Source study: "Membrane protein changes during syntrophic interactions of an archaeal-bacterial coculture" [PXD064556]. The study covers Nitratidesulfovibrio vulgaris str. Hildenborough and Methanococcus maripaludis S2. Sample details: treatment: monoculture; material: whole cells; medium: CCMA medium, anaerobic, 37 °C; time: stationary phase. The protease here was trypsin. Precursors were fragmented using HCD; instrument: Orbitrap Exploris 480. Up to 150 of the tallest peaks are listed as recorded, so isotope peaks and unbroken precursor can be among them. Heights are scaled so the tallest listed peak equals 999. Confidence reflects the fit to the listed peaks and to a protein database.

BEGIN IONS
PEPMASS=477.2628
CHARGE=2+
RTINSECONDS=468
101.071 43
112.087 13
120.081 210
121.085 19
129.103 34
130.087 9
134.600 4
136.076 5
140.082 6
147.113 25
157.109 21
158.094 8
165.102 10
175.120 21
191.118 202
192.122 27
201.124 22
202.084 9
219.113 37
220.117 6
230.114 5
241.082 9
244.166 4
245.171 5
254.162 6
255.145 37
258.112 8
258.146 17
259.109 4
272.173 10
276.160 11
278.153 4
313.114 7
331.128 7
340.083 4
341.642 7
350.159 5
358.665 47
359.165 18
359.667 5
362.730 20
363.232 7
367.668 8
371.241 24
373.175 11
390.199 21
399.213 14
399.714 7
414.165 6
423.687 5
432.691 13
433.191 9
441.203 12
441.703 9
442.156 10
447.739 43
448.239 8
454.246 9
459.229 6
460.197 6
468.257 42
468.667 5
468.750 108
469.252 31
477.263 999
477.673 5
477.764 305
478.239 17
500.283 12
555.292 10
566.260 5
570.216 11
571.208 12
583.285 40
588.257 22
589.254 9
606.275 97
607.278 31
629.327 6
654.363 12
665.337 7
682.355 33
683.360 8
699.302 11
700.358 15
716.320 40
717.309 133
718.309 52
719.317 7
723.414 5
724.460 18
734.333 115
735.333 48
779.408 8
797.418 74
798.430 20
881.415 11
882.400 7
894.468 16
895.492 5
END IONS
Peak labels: R-NH3 immonium 112.087 | y1-H2O+ 157.109 | y1-NH3+ 158.094 | y1+ 175.120 | b4-NH3++ 219.113 | b2+ 254.162 | y2-NH3+ 255.145 | y2+ 272.173 | y3+ 371.241 | y7++ 399.213 | y7++ 13C 399.714 | b4+ 454.246 | precursor-H2O++ 468.257 | precursor-NH3++ 468.750 | precursor-NH3++ 13C 469.252 | precursor++ 477.263 | precursor++ 13C 477.764 | y4+ 500.283 | a5+ 555.292 | b5-NH3+ 566.260 | b5+ 583.285 | y5+ 629.327 | a6+ 654.363 | b6+ 682.355 | b6+ 13C 683.360 | y6+ 700.358 | b7+ 779.408 | y7+ 797.418
Likeliest peptide: RPAEEVPR
Certainty: 0.99
Mods: none
Calculated mass: 952.5090 Da
Precursor mass error: +2.1 ppm
Bond coverage: 7 of 7
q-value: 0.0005
Peptide ends: one end was not made by the enzyme